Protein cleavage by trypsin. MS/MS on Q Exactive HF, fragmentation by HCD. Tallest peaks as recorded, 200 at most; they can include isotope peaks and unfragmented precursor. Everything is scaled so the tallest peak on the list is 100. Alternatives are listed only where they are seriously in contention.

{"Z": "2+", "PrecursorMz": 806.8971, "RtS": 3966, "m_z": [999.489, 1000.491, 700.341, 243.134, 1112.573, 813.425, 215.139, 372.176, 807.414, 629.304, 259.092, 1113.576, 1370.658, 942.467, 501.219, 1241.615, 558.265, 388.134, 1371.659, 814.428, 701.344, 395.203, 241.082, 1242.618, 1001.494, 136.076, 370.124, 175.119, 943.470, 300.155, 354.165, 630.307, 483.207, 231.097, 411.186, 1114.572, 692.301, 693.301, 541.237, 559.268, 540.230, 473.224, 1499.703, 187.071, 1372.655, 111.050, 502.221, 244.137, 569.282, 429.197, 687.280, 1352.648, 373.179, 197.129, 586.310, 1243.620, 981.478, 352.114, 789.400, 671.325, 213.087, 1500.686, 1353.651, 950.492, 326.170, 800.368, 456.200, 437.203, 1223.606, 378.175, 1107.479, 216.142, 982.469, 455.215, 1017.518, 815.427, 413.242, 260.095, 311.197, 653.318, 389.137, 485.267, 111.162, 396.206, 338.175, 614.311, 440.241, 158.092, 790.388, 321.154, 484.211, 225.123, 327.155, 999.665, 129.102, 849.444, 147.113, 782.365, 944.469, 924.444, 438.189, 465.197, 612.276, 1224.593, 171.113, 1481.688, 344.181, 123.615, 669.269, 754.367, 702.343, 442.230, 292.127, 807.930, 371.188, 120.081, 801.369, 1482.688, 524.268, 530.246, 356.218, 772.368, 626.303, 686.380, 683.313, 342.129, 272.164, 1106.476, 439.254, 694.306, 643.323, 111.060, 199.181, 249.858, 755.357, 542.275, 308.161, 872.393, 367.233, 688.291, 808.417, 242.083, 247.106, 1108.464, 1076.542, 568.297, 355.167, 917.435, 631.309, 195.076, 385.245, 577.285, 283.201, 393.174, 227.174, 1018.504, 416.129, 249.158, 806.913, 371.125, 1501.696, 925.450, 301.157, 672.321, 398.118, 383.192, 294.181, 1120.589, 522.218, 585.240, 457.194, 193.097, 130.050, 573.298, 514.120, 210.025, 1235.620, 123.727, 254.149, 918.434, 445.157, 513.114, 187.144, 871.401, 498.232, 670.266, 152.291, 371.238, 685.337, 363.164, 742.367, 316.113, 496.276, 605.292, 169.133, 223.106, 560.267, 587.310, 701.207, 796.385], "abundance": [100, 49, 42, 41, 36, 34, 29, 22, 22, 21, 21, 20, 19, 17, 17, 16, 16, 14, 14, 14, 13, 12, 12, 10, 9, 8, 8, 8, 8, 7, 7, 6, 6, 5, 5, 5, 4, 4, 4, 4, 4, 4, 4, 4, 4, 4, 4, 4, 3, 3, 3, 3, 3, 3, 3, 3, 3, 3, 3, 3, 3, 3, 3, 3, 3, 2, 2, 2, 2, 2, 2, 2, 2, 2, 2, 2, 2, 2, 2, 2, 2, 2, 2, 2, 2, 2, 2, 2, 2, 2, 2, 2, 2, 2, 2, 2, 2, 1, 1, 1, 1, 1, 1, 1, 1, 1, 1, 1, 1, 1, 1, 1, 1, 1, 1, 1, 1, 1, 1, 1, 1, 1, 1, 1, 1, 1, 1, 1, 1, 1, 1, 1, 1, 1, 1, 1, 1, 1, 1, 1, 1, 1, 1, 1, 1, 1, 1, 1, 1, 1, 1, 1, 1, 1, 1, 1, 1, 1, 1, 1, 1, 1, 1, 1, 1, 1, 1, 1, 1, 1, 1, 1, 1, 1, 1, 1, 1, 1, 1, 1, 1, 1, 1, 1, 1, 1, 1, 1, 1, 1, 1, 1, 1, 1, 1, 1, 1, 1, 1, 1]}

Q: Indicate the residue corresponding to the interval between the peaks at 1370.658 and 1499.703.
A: Difference 129.045, in line with glutamate (E) (residue mass 129.043).

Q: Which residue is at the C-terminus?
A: Arginine (R).

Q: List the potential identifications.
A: IEEELGEIAAYGYR, near certain, 99%

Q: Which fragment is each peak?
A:
- 136.076: imm Y
- 158.092: y1-NH3
- 171.113: int LG
- 175.119: y1
- 187.071: int GE
- 215.139: a2
- 216.142: a2 M+1
- 225.123: b2-H2O
- 231.097: int EE-CO
- 241.082: int EE-H2O
- 242.083: int EE-H2O M+1
- 243.134: b2
- 244.137: b2 M+1
- 259.092: int EE
- 260.095: int EE M+1
- 292.127: int AYG
- 300.155: int ELG
- 301.157: int ELG M+1
- 321.154: y2-NH3
- 344.181: a3
- 354.165: b3-H2O
- 355.167: b3-H2O M+1
- 363.164: int AAYG
- 370.124: int EEE-H2O
- 371.125: int EEE-H2O M+1
- 372.176: b3
- 373.179: b3 M+1
- 378.175: y3-NH3
- 388.134: int EEE
- 389.137: int EEE M+1
- 395.203: y3
- 396.206: y3 M+1
- 413.242: int LGEI
- 429.197: int EELG
- 473.224: a4
- 483.207: b4-H2O
- 484.211: b4-H2O M+1
- 501.219: b4
- 502.221: b4 M+1
- 541.237: y4-NH3
- 558.265: y4
- 559.268: y4 M+1
- 560.267: y4 M+2
- 612.276: y5-NH3
- 629.304: y5
- 630.307: y5 M+1
- 631.309: y5 M+2
- 653.318: b6-H2O
- 671.325: b6
- 683.313: y6-NH3
- 700.341: y6
- 701.344: y6 M+1
- 702.343: y6 M+2
- 772.368: a7
- 800.368: b7
- 801.369: b7 M+1
- 813.425: y7
- 814.428: y7 M+1
- 815.427: y7 M+2
- 942.467: y8
- 943.470: y8 M+1
- 944.469: y8 M+2
- 981.478: y9-H2O
- 982.469: y9-NH3
- 999.489: y9
- 1000.491: y9 M+1
- 1001.494: y9 M+2
- 1112.573: y10
- 1113.576: y10 M+1
- 1114.572: y10 M+2
- 1223.606: y11-H2O
- 1224.593: y11-NH3
- 1241.615: y11
- 1242.618: y11 M+1
- 1243.620: y11 M+2
- 1352.648: y12-H2O
- 1353.651: y12-H2O M+1
- 1370.658: y12
- 1371.659: y12 M+1
- 1372.655: y12 M+2
- 1481.688: y13-H2O
- 1482.688: y13-H2O M+1
- 1499.703: y13
Probable second peptide in the scan: YSEDGLTYLSDVPR/2 at m/z 807.88, with y3 371.238, y5 573.298, y6 686.380, y7 849.444, y8 950.492, y11 1235.620